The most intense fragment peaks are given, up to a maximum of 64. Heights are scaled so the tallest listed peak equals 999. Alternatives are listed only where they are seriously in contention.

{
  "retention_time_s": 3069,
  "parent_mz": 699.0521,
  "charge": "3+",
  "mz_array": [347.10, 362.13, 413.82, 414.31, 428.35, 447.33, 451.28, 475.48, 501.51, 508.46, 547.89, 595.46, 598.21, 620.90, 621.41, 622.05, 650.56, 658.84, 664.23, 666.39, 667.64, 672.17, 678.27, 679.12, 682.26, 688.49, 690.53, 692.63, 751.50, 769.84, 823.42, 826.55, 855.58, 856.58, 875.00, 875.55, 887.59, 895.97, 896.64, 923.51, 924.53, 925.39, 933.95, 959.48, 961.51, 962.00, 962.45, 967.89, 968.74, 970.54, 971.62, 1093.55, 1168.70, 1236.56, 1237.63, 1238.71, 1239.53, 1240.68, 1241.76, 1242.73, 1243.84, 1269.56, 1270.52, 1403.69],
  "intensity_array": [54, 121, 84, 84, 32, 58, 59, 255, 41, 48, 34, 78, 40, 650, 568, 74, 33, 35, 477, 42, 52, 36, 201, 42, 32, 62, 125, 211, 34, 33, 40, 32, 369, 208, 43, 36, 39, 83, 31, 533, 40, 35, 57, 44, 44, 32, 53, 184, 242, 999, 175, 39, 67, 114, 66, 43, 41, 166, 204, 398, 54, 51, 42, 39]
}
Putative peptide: [TMTpro]-HRLDLGEDYPSGK[TMTpro]
Probability: 99%
Mods: a TMTpro tag on the N-terminus and a TMTpro tag on K13
Chemical formula: C80[13C]14H149N21[15N]4O28
Theoretical neutral mass: 2094.1355 Da
Mass error: -0.5 ppm
Backbone bonds with an ion: 7 of 12
Precursor neutral mass: 2094.134 Da
Assignments: 451.28 = y1, 508.46 = y2, 595.46 = y3, 692.63 = y4, 855.58 = y5, 428.35 = y5²⁺, 970.54 = y6, 826.55 = b4, 413.82 = b4²⁺, 1240.68 = b8, 620.90 = b8²⁺, 1403.69 = b9, 856.58 = y5 M+1, 971.62 = y6 M+1

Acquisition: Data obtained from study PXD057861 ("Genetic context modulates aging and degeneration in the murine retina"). Species: Mus musculus. The sample: material: retina; mixed conditions: nine mouse strains at 4, 12 and 18 months, both sexes, plus pooled carrier channel. Peptides were generated by digestion with trypsin. How were the spectra acquired? On Orbitrap Eclipse, using CID. The fragment scans are low resolution (about ±0.5 m/z).